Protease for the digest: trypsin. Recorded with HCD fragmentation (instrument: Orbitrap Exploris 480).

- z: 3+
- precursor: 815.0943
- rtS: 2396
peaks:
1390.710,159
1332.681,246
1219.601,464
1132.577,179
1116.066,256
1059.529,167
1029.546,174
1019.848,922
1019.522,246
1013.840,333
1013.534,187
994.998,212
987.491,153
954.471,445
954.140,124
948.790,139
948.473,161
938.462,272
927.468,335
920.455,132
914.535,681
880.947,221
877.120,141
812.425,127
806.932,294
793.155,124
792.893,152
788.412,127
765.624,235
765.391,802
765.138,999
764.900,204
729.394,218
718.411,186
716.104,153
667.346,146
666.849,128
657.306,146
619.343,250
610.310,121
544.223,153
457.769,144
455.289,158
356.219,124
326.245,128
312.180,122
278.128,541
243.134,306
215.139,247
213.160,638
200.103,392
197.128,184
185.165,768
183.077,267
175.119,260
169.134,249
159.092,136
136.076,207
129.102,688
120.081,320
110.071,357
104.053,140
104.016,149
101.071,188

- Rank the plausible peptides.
  LVLELDGEEIISCDPVVGHLHR
Estimated probability: 99%

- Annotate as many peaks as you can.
  110.071 → H immonium
175.119 → y1
185.165 → a2
213.160 → b2
312.180 → y2
326.245 → b3
356.219 → LEL internal
455.289 → b4
457.769 → y8++
610.310 → y11++
619.343 → y5
666.849 → y12++
667.346 → y12++ iso1
718.411 → y6
880.947 → y16++
914.535 → y8
938.462 → y17++
994.998 → y18++
1029.546 → y9
1059.529 → y19++
1116.066 → y20++
1132.577 → y10
1219.601 → y11
1332.681 → y12

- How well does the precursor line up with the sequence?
  Calc. m/z 815.0932, error +1.4 ppm.

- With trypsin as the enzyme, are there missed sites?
  No, none.